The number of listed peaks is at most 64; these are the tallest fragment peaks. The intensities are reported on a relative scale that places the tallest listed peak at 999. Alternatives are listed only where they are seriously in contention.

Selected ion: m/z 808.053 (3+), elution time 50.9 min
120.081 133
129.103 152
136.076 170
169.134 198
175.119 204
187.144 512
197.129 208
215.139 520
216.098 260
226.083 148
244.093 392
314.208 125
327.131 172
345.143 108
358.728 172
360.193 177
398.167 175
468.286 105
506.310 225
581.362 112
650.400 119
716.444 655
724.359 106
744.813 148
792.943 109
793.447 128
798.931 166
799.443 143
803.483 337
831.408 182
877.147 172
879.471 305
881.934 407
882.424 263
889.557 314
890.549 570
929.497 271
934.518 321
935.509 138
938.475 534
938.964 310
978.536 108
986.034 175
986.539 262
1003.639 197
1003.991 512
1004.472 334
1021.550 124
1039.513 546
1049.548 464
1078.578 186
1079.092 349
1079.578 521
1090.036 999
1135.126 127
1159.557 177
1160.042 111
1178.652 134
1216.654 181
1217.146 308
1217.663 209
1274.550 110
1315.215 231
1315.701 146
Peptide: NETAMLTTFNEVDMSPIFALR with a sodium ion in place of a proton (+21.982 Da) (unlocalised) (90%)
Species: Cellulophaga lytica; Neutral mass: 2421.137 Da
Fragment matches:
Imm-F	120.081
y1	175.119
internal LT-CO	187.144
internal LT-H2O	197.129
internal LT	215.139
a2	216.098
b2-H2O	226.083
b2	244.093
b3-H2O	327.131
b3	345.143
y6++	358.728
b4-H2O	398.167
y4	506.310
y6	716.444
y7	803.483
y14++	831.408
y15++	881.934
y8	934.518
y16++	938.475
y17++	1003.991
y18++	1039.513
y9	1049.548
y19++	1090.036
b11	1274.550

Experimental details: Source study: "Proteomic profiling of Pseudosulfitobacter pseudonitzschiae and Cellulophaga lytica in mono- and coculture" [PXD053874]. The study covers Cellulophaga lytica and Pseudosulfitobacter pseudonitzschiae. The sample: material: cells from agar colonies; medium: RMAR agar (1.2% agar). Protease: trypsin. The fragmentation method was HCD, and the measurements were made on Orbitrap Exploris 480.